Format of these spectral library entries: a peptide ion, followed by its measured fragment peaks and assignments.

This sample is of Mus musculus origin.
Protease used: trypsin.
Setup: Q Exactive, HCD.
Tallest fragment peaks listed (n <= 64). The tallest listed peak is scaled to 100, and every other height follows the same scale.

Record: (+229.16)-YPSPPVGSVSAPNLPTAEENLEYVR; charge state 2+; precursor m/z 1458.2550
136.076 4 = Y immonium
155.082 1 = internal TA-H2O
158.093 1 = y1-NH3
167.082 6 = internal PS-H2O
169.134 7 = internal PV-CO
173.092 1 = internal TA
173.150 1
175.119 7 = y1
175.157 4
176.160 6
185.092 1 = internal PS
186.153 7
188.160 12
195.113 3 = internal PP
197.129 4 = internal PV
212.103 4 = internal PN
212.140 1
228.134 1 = internal NL
229.167 2
229.186 2
230.171 100 = whole tag
254.150 4 = internal PVG
263.140 1 = internal YV
264.135 2
266.187 3
274.189 1 = y2
294.181 6 = internal PPV
325.188 1 = internal PNL
351.203 5 = internal PPVG
357.177 1 = internal ENL
365.239 33 = a1
376.278 1
392.231 2
393.209 1
393.234 39 = b1
399.187 1 = internal PTAE
420.224 4 = y3-NH3
437.252 6 = y3
438.235 3 = internal PPVGS
490.288 5 = b2
509.309 5
519.293 2
535.289 1 = internal PSPPVG
537.304 3 = internal PPVGSV
549.324 7 = a3
559.309 3 = b3-H2O
566.296 1 = y4
577.319 15 = b3
644.364 1
679.377 1 = y5
695.372 2
793.419 5 = y6
842.496 1
922.463 3 = y7
1014.546 4 = b8
1200.651 2 = b10
1320.640 5 = y11
1321.647 6 = y11 iso1
1434.721 1
1628.828 1
1644.822 5 = y14
1645.811 6
1803.909 1
2820.064 1
Confidence: confident, 99%

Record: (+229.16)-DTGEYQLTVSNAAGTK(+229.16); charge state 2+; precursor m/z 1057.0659
100.104 1
136.076 4 = Y immonium
173.150 3
175.157 3
176.160 5
186.153 5
188.160 6
230.170 57 = whole tag
247.197 2
248.181 17
273.213 28
292.129 3 = internal YQ
313.243 1
315.259 2
343.254 2
344.194 2
345.197 100 = b1
359.249 1 = y1-NH3
376.276 22 = y1
446.245 5 = b2
477.324 7 = y2
487.309 1
503.265 2 = b3
505.319 3
516.334 1 = y3-H2O
534.345 20 = y3
560.782 1
587.324 1
587.373 1 = y4-H2O
604.315 4 = a4
605.382 12 = y4
632.309 16 = b4
676.419 8 = y5
767.377 4 = a5
790.462 5 = y6
795.373 5 = b5
812.393 1
859.482 2 = y7-H2O
877.495 17 = y7
895.435 4 = a6
923.430 10 = b6
976.566 5 = y8
1008.520 2 = a7
1036.515 4 = b7
1048.554 4 = p-NH3(2+)
1077.612 6 = y9
1119.555 2 = b8-H2O
1137.563 2 = b8
1190.693 2 = y10
1218.620 2 = b9-H2O
1236.635 3 = b9
1319.757 2
1508.733 1 = b12
1768.916 3 = y15
1769.932 4 = y15 iso1
1956.978 2
1958.986 2
Confidence: confident, 99%

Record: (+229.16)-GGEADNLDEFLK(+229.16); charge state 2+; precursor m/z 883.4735
100.104 4
110.072 15
116.071 14
120.081 27 = F immonium
136.076 11
155.081 4
158.093 10
159.077 4
173.129 3
175.119 35
183.150 5
185.092 3
186.153 5
187.071 23
188.160 13
201.123 3
211.145 10
230.170 100 = whole tag
248.181 4
258.109 9 = internal GEA
271.130 4
271.177 3
287.192 10 = b1
288.204 49
330.235 4
344.214 4 = b2
376.276 65 = y1
402.219 29
445.261 5 = a3
473.257 19 = b3
473.329 19
475.345 16
479.794 3
489.360 15 = y2
544.294 3 = b4
559.331 22
571.807 11
588.430 3
602.335 3
636.428 11 = y3
643.398 3
658.396 8
659.321 35 = b5
674.357 8
686.419 25
697.373 9
701.440 9
709.399 3
729.436 4
747.463 3 = y4-H2O
765.472 17 = y4
773.360 10 = b6
773.424 3
816.897 9
875.465 3
880.496 9 = y5
1001.477 15 = b8
1003.477 3
1107.631 3 = y7
1130.516 5 = b9
1296.684 3
1559.750 3
1608.814 5
1610.821 7
Confidence: confident, 99%